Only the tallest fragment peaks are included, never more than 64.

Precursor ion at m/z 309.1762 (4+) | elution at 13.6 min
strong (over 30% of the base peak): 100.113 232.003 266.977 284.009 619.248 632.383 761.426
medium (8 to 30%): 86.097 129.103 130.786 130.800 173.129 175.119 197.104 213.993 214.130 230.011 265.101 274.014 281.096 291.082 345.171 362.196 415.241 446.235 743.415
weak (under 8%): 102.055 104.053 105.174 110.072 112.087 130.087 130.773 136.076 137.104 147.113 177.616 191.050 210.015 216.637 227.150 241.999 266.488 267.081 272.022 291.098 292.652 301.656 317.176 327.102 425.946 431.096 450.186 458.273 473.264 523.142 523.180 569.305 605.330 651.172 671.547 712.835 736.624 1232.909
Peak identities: 175.119 y1 +R, 216.637 y3++ +TR, 632.383 y5 +SI, 761.426 y6 +E, 214.130 b2 +GR, 345.171 b3 +M, 473.264 b4 +K, 301.656 b5++ +E, 415.241 y3-NH3, 743.415 y6-H2O, 197.104 b2-NH3, 292.652 b5-H2O++, 317.176 a3, 458.273 int SITR, 86.097 Imm-L/I, 102.055 Imm-E, 104.053 Imm-M, 112.087 Imm-R-NH3
Peptide: GRMKESITRR
Chance of being right: 99%
Chemical formula: C49H92N20O15S
Precursor error: -1.2 ppm
Explained intensity: 32%
Protein: Filamin-C (FLNC, Q14315)
Observed mass: 1232.676 Da
Order not fixed by the main ion series: G1-R2, S6-I7, T8-R9

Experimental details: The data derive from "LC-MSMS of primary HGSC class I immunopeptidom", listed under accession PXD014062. Species sampled: Homo sapiens. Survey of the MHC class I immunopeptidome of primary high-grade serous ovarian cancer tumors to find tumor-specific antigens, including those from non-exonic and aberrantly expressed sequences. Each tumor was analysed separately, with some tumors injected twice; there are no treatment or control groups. Recorded for this sample: material: ovarian tumor tissue; clinical group: high-grade serous ovarian carcinoma; extract: MHC class I immunoprecipitated peptides (W6/32). Was there a digestion step? No, the peptides were measured without protease treatment. Instrument of acquisition: Q Exactive HF.